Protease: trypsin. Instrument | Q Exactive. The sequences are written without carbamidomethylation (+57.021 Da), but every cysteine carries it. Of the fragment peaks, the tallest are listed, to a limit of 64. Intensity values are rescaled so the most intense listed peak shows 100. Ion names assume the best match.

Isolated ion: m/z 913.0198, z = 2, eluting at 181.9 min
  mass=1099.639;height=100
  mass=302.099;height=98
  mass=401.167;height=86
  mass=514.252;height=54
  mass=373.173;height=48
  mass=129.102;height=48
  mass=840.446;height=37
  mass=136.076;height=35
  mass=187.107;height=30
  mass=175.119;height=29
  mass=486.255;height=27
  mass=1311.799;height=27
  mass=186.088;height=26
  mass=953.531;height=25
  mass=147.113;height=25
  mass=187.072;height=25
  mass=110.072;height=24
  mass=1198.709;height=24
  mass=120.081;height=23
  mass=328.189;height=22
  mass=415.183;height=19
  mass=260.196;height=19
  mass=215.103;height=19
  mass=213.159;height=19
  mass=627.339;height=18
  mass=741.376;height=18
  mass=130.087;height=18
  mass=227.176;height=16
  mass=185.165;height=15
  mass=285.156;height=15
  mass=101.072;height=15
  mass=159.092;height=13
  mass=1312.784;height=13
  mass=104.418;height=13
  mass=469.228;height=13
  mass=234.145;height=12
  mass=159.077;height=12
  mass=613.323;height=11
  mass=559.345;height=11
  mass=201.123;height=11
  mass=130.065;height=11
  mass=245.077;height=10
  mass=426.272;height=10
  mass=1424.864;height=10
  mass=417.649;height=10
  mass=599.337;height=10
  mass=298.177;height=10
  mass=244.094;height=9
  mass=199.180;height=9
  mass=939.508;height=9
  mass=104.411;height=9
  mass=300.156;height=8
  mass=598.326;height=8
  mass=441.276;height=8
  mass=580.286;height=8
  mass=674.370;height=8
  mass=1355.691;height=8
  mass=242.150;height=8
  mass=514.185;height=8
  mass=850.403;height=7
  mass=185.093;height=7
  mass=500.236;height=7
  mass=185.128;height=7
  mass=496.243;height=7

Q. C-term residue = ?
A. Residue: lysine (K).

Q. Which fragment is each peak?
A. y1 (147.113), y2 (260.196), y5 (559.345), y6 (674.370), y10 (1099.639), y11 (1198.709), y12 (1311.799), y13 (1424.864), b2 (187.072), b3 (302.099), b4 (401.167), b5 (514.252), b6 (627.339), y1-H2O (129.102), y1-NH3 (130.087), b5-H2O (496.243), a2 (159.077), a4 (373.173), a5 (486.255), a6 (599.337), internal-PS (185.093), internal-VI-CO (185.165), internal-DV-CO (187.107), internal-II-CO (199.180), internal-SL (201.123), internal-VI (213.159), internal-DV (215.103), internal-II (227.176), internal-ED (245.077), internal-PSL (298.177), internal-EAV (300.156), internal-DVI (328.189), internal-DEAV (415.183), internal-PSLK (426.272)

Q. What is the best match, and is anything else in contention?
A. GEDVIIVPSLKDEAVIK
Match confidence: high
Also possible: nothing close

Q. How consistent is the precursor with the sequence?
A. Since the calculated m/z is 913.0195, the error works out to +0.3 ppm.